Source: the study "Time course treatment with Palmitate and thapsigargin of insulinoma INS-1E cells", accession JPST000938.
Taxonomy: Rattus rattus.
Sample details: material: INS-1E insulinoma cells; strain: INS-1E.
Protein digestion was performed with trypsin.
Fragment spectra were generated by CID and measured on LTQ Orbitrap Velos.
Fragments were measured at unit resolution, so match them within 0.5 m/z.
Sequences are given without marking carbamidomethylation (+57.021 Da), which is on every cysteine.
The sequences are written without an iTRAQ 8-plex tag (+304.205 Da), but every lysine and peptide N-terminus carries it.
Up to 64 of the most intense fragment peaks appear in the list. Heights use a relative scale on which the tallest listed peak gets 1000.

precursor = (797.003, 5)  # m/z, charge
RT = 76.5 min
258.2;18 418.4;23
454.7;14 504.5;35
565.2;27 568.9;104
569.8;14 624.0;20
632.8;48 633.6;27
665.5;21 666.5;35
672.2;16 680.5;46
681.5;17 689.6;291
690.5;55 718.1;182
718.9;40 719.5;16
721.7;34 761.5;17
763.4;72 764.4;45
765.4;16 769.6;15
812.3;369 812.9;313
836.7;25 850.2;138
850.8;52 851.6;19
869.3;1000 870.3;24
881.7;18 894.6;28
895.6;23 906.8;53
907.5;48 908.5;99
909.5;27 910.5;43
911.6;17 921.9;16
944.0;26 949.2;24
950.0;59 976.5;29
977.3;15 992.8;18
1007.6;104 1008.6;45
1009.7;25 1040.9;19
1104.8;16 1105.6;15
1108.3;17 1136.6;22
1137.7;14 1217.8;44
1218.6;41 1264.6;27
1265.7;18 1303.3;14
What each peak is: y6 = 666.5 | y7 +P = 763.4 | y8 +M[Oxidation] = 910.5 | y10++ +VK = 721.7 | y13++ +SCV = 894.6 | y18++ = 1217.8 | y18+++ = 812.3 | y19+++ +I = 850.2 | b1 +L = 418.4 | b3 +M[Oxidation]D = 680.5 | b5 +LD = 908.5 | b6 +V = 1007.6 | b7 +E = 1136.6 | b7++ = 568.9 | b8 +Q = 1264.6 | b9++ +L = 689.6 | b10++ +G = 718.1 | b3 M+1 = 681.5 | y7 M+1 = 764.4 | b5 M+1 = 909.5 | y8 M+1 = 911.6 | b6 M+1 = 1008.6 | b7 M+1 = 1137.7 | b8 M+1 = 1265.7
Likeliest peptide: LM[Oxidation]DLDVEQLGIPEQEYSCVVKM[Oxidation]PSGEFAR [confident, 99%]
Mods: oxidation on M2 and oxidation on M22
Calculated mass: 3979.9831 Da
Matched intensity: 44%
Cleavages seen: 14 of 28
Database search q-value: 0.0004
Protein: Proliferating cell nuclear antigen (Pcna, P04961)
Residues whose order the peaks leave open: M2-D3, L4-D5, P12-Y16, S17-V19, V20-K21, S24-R29